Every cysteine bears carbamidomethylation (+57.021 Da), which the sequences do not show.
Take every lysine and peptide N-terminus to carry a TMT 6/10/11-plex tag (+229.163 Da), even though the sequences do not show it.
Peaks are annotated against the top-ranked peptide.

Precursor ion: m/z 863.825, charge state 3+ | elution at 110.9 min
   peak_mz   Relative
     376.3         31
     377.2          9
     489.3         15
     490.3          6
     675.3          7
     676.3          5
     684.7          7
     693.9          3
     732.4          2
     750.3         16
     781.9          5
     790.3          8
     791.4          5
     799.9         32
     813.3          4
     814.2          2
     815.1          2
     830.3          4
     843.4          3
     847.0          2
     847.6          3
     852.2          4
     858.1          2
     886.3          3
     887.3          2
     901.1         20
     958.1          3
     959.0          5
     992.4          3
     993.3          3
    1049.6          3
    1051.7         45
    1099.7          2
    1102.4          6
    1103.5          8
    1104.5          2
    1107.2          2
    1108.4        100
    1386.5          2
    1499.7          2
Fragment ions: y(1) +K = 376.3 | y(2) +L = 489.3 | y(3) +W = 675.3 | y(4) +D = 790.3 | y(6) +MA = 992.4 | y(13)(2+) = 852.2 | b(6) = 886.3 | b(8) +TD = 1102.4 | b(12)(2+) = 750.3 | b(13)(2+) +V = 799.9 | b(16)(2+) +MAD = 958.1 | y(1) iso1 = 377.2 | y(2) iso1 = 490.3 | y(4) iso1 = 791.4 | b(6) iso1 = 887.3
Call: ELLSTITDPSVIVMADWLK
Probability: 0.90
Calculated monoisotopic mass: 2588.4541 Da; Backbone bonds with an ion: 8 of 18; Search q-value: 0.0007

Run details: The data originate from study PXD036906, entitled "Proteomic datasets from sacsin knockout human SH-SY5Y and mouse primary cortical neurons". Sample organism: Mus musculus. Proteolytic enzyme: trypsin. The data were collected using CID fragmentation. Fragment m/z values are accurate only to about 0.5.